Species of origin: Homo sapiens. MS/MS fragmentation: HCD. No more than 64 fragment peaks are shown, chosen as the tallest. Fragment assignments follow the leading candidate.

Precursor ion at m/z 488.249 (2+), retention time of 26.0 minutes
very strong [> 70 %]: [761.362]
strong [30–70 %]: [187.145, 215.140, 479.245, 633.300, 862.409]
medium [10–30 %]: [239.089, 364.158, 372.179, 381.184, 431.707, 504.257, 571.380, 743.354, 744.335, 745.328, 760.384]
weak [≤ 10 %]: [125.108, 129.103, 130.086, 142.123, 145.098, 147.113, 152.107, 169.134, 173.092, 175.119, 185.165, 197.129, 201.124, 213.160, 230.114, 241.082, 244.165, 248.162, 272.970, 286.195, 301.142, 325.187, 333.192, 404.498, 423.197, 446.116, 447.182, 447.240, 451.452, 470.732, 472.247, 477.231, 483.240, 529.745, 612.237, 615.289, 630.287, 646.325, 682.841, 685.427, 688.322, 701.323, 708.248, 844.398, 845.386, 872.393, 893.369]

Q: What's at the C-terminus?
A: The residue is lysine (K).

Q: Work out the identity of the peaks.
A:
mz,ion
147.11,y1
333.19,y2
447.24,y3
504.26,y4
633.30,y5
761.36,y6
381.18,y6²⁺
862.41,y7
431.71,y7²⁺
215.14,b2
472.25,b4
129.10,y1-H2O
130.09,y1-NH3
615.29,y5-H2O
743.35,y6-H2O
744.34,y6-NH3
372.18,y6-H2O²⁺
844.40,y7-H2O
845.39,y7-NH3
423.20,y7-NH3²⁺
197.13,b2-H2O
325.19,b3-H2O
187.15,a2
479.25,precursor-H2O²⁺
230.11,int(TQ)

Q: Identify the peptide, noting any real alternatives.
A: LTQEGNWK
Conf.: 99%

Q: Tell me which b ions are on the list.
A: b2 and b4.

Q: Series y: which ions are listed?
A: y1, y2, y3, y4, y5, y6 and y7.